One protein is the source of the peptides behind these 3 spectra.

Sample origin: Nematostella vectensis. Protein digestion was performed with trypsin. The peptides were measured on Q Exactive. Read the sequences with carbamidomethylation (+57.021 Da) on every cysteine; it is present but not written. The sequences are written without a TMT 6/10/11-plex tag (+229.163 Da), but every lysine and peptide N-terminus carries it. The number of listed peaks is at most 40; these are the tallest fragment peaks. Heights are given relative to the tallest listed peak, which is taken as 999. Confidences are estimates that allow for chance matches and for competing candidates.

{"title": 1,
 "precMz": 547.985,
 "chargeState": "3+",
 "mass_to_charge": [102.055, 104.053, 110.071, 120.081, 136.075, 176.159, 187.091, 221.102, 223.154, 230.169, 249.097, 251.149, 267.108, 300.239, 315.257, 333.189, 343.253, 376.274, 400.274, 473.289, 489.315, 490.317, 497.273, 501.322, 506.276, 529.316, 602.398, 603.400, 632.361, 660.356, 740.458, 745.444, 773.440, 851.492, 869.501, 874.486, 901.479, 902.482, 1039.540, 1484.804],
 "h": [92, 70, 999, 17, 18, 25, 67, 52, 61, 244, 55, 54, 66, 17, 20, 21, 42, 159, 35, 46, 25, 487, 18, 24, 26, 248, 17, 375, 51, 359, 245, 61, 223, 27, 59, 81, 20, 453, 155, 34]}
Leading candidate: LGEMIEHLNK
Estimated confidence: 99%
Not ruled out: -
Peak labels: 102.06 imm E; 104.05 imm M; 110.07 imm H; 223.15 internal-HL-CO; 230.17 whole tag; 249.10 internal-EH-H2O; 251.15 internal-HL; 267.11 internal-EH; 315.26 a1; 343.25 b1; 376.27 y1; 400.27 b2; 473.29 y2-NH3; 490.32 y2; 501.32 a3; 529.32 b3; 603.40 y3; 632.36 a4; 660.36 b4; 740.46 y4; 745.44 a5; 773.44 b5; 851.49 y5-H2O; 869.50 y5; 874.49 a6; 902.48 b6; 1039.54 b7

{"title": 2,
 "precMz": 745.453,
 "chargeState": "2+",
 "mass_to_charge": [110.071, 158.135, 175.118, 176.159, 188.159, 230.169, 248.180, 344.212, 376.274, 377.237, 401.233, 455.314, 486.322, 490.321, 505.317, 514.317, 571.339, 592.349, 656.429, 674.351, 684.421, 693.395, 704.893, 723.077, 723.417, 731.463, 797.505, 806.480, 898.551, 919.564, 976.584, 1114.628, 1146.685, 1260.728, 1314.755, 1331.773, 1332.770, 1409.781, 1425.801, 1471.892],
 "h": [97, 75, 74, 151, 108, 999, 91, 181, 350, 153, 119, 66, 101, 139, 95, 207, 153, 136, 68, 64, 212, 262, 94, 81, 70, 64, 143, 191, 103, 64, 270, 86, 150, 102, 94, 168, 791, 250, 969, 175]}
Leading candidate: NGLGLLTSEK
Estimated confidence: 99%
Not ruled out: -
Peak labels: 230.17 whole tag; 344.21 b1; 376.27 y1; 401.23 b2; 486.32 a3; 505.32 y2; 514.32 b3; 571.34 b4; 592.35 y3; 656.43 a5; 684.42 b5; 693.40 y4; 797.51 b6; 806.48 y5; 898.55 b7; 919.56 y6; 976.58 y7; 1114.63 b9; 1146.69 y9

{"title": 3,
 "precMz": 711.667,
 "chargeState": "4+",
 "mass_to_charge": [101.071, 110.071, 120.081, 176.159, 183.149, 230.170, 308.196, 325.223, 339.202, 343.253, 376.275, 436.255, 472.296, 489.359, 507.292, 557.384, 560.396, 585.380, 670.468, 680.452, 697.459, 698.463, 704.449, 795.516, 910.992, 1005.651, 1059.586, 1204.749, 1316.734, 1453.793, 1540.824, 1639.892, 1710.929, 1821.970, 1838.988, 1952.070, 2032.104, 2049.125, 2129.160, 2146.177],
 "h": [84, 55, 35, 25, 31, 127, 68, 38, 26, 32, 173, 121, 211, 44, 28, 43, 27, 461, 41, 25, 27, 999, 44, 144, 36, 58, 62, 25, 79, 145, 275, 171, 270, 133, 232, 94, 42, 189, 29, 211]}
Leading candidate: LEILPPLQAVSHTRPEEGSAIK
Estimated confidence: 99%
Not ruled out: -
Peak labels: 101.07 imm Q; 110.07 imm H; 230.17 whole tag; 308.20 internal-LPP; 339.20 internal-PLQ; 343.25 b1; 376.28 y1; 436.26 internal-PPLQ; 472.30 b2; 489.36 y2; 507.29 internal-PPLQA; 557.38 a3; 560.40 y3; 585.38 b3; 670.47 a4; 680.45 b4-H2O; 698.46 b4; 704.45 y5; 795.52 b5; 910.99 y15-H2O++; 1005.65 b7; 1059.59 y8; 1204.75 b9; 1316.73 y10; 1453.79 y11; 1540.82 y12; 1639.89 y13; 1710.93 y14; 1821.97 y15-NH3; 1838.99 y15; 1952.07 y16; 2032.10 y17-NH3; 2049.13 y17; 2129.16 y18-NH3; 2146.18 y18

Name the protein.
Synembryn-A (NEMVEDRAFT_v1g90876, A7RRI1).

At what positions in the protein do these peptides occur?
NGLGLLTSEK (12-21), LEILPPLQAVSHTRPEEGSAIK (286-307), LGEMIEHLNK (417-426).

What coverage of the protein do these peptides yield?
Coverage 10% (42/439 residues).